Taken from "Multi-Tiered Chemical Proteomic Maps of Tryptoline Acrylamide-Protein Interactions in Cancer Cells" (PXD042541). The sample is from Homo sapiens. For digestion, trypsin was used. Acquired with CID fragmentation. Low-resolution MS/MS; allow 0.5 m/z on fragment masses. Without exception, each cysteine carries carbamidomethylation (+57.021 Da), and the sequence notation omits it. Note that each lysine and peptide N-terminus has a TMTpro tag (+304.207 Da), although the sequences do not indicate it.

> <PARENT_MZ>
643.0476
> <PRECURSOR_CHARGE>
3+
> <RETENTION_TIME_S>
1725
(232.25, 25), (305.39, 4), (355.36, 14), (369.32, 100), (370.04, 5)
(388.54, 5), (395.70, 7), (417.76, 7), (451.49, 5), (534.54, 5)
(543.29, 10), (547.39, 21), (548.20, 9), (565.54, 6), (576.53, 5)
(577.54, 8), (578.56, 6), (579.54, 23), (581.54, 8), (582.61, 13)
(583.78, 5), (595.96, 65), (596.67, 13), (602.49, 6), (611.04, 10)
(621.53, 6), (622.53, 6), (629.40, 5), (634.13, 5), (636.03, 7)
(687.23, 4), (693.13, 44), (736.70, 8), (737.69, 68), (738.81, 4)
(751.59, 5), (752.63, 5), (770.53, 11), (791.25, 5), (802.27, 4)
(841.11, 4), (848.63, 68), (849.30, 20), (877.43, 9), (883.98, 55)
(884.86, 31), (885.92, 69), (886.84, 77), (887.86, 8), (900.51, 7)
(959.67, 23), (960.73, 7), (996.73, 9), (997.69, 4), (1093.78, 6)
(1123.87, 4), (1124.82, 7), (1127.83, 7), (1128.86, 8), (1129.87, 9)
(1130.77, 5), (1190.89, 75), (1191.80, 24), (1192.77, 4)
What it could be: {"KPPPEINPVDGR": "99%"}
Modifications: only the fixed ones | Formula: C74[13C]14H145N19[15N]4O24 | Error: +1.3 ppm | Protein's organism: Homo sapiens | Precursor neutral mass: 1926.121 Da
Labelled peaks: 369.32 (b1++); 1190.89 (y11); 848.63 (b10++); 737.69 (b1); 595.96 (y11++); 693.13 (b7++); 232.25 (y2); 1191.80 (y11 M+1); 579.54 (b5++); 547.39 (y10++); 770.53 (y7); 543.29 (y5); 877.43 (b11++); 1129.87 (a5); 996.73 (y9); 636.03 (b6++); 1093.78 (y10); 791.25 (b9++); 738.81 (b1 M+1); 997.69 (y9 M+1)